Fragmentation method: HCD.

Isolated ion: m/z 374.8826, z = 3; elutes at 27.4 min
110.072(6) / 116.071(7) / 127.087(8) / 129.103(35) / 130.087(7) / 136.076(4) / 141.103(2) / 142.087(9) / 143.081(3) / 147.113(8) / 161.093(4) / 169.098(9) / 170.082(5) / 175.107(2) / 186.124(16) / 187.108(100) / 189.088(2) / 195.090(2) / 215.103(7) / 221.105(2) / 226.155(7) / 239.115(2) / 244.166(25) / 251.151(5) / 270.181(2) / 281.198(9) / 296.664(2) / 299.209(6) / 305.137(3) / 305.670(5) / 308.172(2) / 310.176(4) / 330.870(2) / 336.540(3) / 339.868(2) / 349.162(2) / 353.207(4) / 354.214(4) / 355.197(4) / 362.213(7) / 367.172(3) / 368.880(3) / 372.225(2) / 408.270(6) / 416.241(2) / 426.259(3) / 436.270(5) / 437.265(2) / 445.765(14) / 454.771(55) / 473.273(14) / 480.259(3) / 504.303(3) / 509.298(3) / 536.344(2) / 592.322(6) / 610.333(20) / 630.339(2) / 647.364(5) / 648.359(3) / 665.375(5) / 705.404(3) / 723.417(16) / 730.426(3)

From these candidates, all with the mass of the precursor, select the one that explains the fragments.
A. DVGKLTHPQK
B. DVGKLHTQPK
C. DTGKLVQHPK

Answer B: DVGKLHTQPK. The counts of b and y ions that match are 10 for A, 12 for B and 3 for C.

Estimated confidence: 0.99
Ions assigned: 110.072: Imm-H; 129.103: y1-H2O+; 130.087: y1-NH3+; 147.113: y1+; 186.124: int GK; 187.108: a2+; 215.103: b2+; 221.105: int HT-H2O; 226.155: y2-H2O+; 239.115: int HT; 244.166: y2+; 251.151: int LH; 296.664: y5-H2O++; 299.209: int GKL; 305.670: y5++; 336.540: y9+++; 349.162: int HTQ-H2O; 353.207: y6-H2O++; 354.214: y3-H2O+; 355.197: y3-NH3+; 362.213: y6++; 367.172: int HTQ; 368.880: p-H2O+++; 372.225: y3+; 426.259: y7++; 436.270: int GKLH; 445.765: y8-H2O++; 454.771: y8++; 473.273: y4+; 480.259: int LHTQ; 504.303: y9++; 592.322: y5-H2O+; 610.333: y5+; 705.404: y6-H2O+; 723.417: y6+